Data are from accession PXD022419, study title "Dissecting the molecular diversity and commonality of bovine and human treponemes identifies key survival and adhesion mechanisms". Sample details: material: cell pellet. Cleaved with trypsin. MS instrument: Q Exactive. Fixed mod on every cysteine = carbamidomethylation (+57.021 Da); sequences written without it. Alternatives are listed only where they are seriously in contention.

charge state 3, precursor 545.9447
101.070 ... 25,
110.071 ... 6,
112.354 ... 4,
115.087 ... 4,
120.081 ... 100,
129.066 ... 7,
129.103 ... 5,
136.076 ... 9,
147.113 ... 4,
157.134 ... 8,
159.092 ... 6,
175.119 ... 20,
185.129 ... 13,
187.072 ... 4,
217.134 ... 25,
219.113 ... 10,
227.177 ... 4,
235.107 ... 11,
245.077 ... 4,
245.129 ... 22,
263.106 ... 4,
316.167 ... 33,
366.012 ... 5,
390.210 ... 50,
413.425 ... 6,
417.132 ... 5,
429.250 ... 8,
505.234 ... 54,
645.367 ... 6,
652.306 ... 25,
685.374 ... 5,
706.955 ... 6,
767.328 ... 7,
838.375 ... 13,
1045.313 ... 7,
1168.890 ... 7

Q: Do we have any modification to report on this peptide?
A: Yes, specifically deamidation on N12.

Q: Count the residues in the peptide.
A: The peptide is 16 residues long.

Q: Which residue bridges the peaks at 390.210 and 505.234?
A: Between the peaks lies a gap of 115.024, matching asparagine (N) with deamidation, for which the residue mass is 115.027.

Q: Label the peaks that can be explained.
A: 175.119 (y1 +R); 390.210 (y4 +GSA); 505.234 (y5 +N[Deamidated]); 652.306 (y6 +F); 767.328 (y7 +D); 838.375 (y8 +A); 129.066 (b2 +AG); 685.374 (b7); 316.167 (y3-NH3); 101.070 (a2); 157.134 (int. AL-CO); 185.129 (int. AL); 187.072 (int. AD); 217.134 (int. PF-CO); 219.113 (int. FA); 227.177 (int. LL); 235.107 (int. DF-CO); 245.129 (int. PF); 263.106 (int. DF); 429.250 (int. PFAL); 120.081 (immonium F)

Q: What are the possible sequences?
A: AGQPFALLADFN[Deamidated]GSAR, probability 0.99

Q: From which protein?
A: Phosphoglucomutase (FUT82_03595, A0AAE6IRY7, Treponema phagedenis), residues 242 to 257 (other genes whose proteins hold it: 1).